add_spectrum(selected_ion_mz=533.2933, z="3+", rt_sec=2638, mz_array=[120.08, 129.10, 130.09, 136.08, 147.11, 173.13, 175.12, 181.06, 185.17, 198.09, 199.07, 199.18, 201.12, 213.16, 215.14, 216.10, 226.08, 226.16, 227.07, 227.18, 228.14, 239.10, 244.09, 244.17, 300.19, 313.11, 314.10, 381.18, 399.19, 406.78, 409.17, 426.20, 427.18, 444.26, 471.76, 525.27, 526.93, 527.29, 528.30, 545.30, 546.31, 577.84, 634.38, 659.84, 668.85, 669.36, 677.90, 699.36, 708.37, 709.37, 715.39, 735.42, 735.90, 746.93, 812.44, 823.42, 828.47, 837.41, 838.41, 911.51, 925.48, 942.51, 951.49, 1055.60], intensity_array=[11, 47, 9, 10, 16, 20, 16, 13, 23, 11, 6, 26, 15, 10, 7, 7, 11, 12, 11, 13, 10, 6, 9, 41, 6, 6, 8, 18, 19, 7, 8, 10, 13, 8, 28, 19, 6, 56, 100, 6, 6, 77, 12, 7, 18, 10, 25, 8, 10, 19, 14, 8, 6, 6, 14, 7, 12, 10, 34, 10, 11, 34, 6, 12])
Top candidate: QDSLVINLNRSNPK
Estimated probability: 99%
Modifications: none
Elemental formula: C67H116N22O23
Calculated mass: 1596.8584 Da
Precursor mass error: -0.2 ppm
Matched intensity: 67%
Observed mass: 1596.858 Da
Residues whose order the peaks leave open: N9-N12
Fragment assignments: 129.10 (y1-H2O) | 130.09 (y1-NH3) | 147.11 (y1) | 173.13 (int(SL-CO)) | 185.17 (int(LV-CO)) | 201.12 (int(SL)) | 213.16 (int(LV)) | 216.10 (a2) | 226.08 (b2-H2O) | 226.16 (y2-H2O) | 227.07 (b2-NH3) | 228.14 (int(IN)) | 244.09 (b2) | 244.17 (y2) | 300.19 (int(SLV)) | 313.11 (b3-H2O) | 314.10 (b3-NH3) | 426.20 (b4-H2O) | 427.18 (b4-NH3) | 471.76 (y8++) | 525.27 (b5-H2O) | 527.29 (parent-H2O+++) | 528.30 (y9++) | 577.84 (y10++) | 634.38 (y11++) | 668.85 (b12-H2O++) | 677.90 (y12++) | 715.39 (y6) | 735.42 (y13++) | 828.47 (y7) | 925.48 (y8-NH3) | 942.51 (y8) | 1055.60 (y9)
Apparently also in the isolation window: LLEYTPTAR (2+), giving 175.12 (y1) | 227.18 (b2) | 444.26 (y4) | 545.30 (y5) | 708.37 (y6) | 837.41 (y7)

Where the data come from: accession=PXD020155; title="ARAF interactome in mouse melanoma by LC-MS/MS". The sample was prepared from Mus musculus. Sample details: strain: NRAS-mutated mouse melanoma cells; material: cultured melanoma cells; medium: HAM F-12 with 10% fetal bovine serum; extract: anti-ARAF immunoprecipitation, on-bead tryptic digest. The digest was prepared with trypsin. The mass spectrometer used was Q Exactive HF-X, with HCD as the fragmentation method.